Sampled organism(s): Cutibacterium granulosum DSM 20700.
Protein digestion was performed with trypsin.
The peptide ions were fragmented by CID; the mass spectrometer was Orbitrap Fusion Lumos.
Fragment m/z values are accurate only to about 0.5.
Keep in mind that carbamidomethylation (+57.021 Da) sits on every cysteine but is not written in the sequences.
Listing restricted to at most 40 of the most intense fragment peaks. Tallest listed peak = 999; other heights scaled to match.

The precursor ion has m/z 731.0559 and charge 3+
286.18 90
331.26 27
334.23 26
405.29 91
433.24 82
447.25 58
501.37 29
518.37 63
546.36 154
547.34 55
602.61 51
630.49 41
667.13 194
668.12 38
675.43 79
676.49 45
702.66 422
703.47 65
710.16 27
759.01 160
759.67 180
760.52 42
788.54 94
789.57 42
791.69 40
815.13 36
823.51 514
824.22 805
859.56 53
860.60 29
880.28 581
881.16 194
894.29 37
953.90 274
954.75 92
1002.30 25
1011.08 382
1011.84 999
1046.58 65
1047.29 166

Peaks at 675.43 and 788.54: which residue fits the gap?
Gap: 113.11 | Match: leucine or isoleucine (L/I) | Residue mass: 113.08

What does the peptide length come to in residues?
It contains 19 residues.

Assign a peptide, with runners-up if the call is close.
VADFIELAEVM[Oxidation]VLDALDRR - 0.99

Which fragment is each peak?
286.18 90 b3
331.26 27 y2
334.23 26 unassigned
405.29 91 a4
433.24 82 b4
447.25 58 unassigned
501.37 29 unassigned
518.37 63 a5
546.36 154 b5
547.34 55 b5 isotope
602.61 51 y10²⁺
630.49 41 y5
667.13 194 y11²⁺
668.12 38 unassigned
675.43 79 b6
676.49 45 b6 isotope
702.66 422 y12²⁺
703.47 65 unassigned
710.16 27 unassigned
759.01 160 y13²⁺
759.67 180 unassigned
760.52 42 unassigned
788.54 94 b7
789.57 42 b7 isotope
791.69 40 unassigned
815.13 36 unassigned
823.51 514 y14²⁺
824.22 805 unassigned
859.56 53 b8
860.60 29 b8 isotope
880.28 581 y15²⁺
881.16 194 unassigned
894.29 37 unassigned
953.90 274 y16²⁺
954.75 92 unassigned
1002.30 25 unassigned
1011.08 382 y17²⁺
1011.84 999 unassigned
1046.58 65 y18²⁺
1047.29 166 unassigned